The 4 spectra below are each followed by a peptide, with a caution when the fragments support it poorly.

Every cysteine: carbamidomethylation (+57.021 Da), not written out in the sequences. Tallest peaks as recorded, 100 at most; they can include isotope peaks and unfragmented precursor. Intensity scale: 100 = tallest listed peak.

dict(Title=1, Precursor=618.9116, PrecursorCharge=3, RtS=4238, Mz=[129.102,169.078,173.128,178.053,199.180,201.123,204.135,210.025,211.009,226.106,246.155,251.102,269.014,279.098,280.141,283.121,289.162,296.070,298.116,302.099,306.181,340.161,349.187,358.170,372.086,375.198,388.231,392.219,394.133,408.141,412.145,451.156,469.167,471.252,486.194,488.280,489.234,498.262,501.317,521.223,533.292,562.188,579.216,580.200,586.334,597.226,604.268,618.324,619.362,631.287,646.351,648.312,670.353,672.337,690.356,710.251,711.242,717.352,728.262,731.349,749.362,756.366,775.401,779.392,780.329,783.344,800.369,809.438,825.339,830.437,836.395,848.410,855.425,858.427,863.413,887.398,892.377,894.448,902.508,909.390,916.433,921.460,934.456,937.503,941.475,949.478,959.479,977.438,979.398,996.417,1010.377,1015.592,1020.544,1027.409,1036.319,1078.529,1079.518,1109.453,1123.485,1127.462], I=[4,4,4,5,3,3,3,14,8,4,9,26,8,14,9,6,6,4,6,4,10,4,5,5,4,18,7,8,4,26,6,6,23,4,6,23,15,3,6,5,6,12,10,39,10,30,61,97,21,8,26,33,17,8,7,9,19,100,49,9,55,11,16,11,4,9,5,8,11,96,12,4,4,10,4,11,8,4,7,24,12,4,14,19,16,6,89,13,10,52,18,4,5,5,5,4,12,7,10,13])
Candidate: [Gln->pyro-Glu]-QGENGQMMSCTCLGNGK
Confidence: secure
Theoretical neutral mass: 1853.7165 Da | Measured neutral mass: 1853.713 Da
Fragment assignments:
y7	749.36
y9	996.42
b7	728.26
b6-NH3	580.20
y6	648.31
b6	597.23
y8	909.39
b5	469.17
y5	488.28
b7-NH3	711.24
y4	375.20
y10	1127.46
b6-H2O	579.22
y9-NH3	979.40
b7-H2O	710.25
y7-H2O	731.35
y6-NH3	631.29
y10-H2O	1109.45
b5-H2O	451.16
b4	412.15
y4-NH3	358.17
y1-H2O	129.10
y5-NH3	471.25
b4-H2O	394.13
y2	204.14

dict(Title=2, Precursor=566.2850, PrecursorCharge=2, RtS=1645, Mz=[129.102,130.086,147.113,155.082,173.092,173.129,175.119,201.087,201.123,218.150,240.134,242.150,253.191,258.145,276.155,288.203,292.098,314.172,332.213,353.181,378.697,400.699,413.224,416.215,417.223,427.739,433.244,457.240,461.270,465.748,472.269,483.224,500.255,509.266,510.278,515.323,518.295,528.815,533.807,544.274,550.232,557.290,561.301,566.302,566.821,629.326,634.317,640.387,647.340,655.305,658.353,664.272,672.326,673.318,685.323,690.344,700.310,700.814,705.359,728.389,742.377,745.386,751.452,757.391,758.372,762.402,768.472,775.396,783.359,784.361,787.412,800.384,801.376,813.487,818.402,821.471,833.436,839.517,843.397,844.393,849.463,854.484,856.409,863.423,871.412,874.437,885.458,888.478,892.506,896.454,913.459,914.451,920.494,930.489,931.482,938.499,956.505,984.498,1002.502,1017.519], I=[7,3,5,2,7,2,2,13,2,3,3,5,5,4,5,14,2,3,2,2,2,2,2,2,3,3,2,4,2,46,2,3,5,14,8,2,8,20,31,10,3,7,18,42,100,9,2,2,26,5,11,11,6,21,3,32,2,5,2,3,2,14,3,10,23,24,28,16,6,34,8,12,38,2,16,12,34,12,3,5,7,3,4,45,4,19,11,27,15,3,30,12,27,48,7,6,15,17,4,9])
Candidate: EKESPGDLTR
Confidence: probable
Theoretical neutral mass: 1130.5568 Da | Measured neutral mass: 1130.555 Da
Fragment assignments:
y8	874.44
y5	561.30
y7	745.39
y6	658.35
y5-NH3	544.27
b2	258.15
b8	856.41
b2-H2O	240.13
y1	175.12

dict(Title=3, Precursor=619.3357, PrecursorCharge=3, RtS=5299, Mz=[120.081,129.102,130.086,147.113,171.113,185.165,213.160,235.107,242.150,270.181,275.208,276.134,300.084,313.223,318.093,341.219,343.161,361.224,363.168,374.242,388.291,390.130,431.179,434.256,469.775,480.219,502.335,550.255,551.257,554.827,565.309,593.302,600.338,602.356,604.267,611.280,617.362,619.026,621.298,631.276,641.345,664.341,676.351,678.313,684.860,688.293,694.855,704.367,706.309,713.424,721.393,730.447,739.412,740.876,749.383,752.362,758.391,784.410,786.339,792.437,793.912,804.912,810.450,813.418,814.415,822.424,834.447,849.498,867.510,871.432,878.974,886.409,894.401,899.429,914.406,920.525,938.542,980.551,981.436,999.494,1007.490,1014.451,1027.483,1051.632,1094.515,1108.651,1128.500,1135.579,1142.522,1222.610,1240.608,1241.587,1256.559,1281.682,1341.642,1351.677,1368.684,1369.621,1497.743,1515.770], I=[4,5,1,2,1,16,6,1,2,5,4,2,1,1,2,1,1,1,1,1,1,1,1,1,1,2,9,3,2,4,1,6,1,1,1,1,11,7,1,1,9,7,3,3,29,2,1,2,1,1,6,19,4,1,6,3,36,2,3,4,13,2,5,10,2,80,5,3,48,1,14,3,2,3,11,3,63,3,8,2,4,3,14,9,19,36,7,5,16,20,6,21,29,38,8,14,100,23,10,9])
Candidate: QIVLTQSPAIMSASPGQK
Confidence: outside chance
Measured neutral mass: 1854.985 Da
Fragment assignments:
b9	938.54
b8	867.51
y15²⁺	758.39
y15-H2O	1497.74
b10	1051.63
y15	1515.77
y15-H2O²⁺	749.38
y1-H2O	129.10
b9-H2O	920.53
b8-H2O	849.50
b2	242.15
y1	147.11
SASP internal	343.16
a3	313.22
y1-NH3	130.09
b3	341.22

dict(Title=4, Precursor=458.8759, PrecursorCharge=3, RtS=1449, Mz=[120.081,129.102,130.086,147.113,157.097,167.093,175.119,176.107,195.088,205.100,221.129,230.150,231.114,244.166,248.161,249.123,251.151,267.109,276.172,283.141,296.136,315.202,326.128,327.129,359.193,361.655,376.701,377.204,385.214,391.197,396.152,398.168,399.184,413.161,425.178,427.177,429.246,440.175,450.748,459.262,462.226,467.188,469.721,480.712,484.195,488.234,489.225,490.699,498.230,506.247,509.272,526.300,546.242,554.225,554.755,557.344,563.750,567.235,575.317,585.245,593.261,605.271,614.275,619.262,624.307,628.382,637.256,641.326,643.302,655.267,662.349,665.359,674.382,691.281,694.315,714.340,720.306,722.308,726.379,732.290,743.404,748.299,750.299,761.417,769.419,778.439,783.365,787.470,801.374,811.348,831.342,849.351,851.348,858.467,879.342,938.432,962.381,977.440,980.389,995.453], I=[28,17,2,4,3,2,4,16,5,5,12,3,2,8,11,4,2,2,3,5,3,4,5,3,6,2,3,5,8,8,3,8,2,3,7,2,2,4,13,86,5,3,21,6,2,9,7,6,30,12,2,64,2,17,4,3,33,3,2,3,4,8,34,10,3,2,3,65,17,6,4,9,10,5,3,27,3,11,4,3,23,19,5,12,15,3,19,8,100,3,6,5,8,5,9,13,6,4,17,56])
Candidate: FTMGHSAHEETK
Confidence: secure
Theoretical neutral mass: 1373.6034 Da | Measured neutral mass: 1373.606 Da
Fragment assignments:
y7	801.37
y9	995.45
y11²⁺	614.28
y10²⁺	563.75
y9²⁺	498.23
immonium F	120.08
y6	714.34
y8²⁺	469.72
y7-H2O	783.37
y5	643.30
y1-H2O	129.10
y8	938.43
a2	221.13
y4	506.25
y2	248.16
y4-H2O	488.23
y11-H2O²⁺	605.27
SAHE internal	425.18
y3-H2O	359.19
MGH internal	326.13
y3	377.20
GH internal	195.09
y1	147.11
b2	249.12
y9-H2O	977.44
HEE internal	396.15
MGHS internal	413.16
MGH internal 13C	327.13
HSA internal	296.14
y2-H2O	230.15
AHEE internal	467.19
y1-NH3	130.09
b2-H2O	231.11
HE internal	267.11
GH-CO internal	167.09
TMGH internal	427.18

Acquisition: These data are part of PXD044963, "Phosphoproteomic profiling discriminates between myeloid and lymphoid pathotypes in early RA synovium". The sample originates from Homo sapiens. The peptides result from digestion with trypsin. Spectra were acquired on Q Exactive.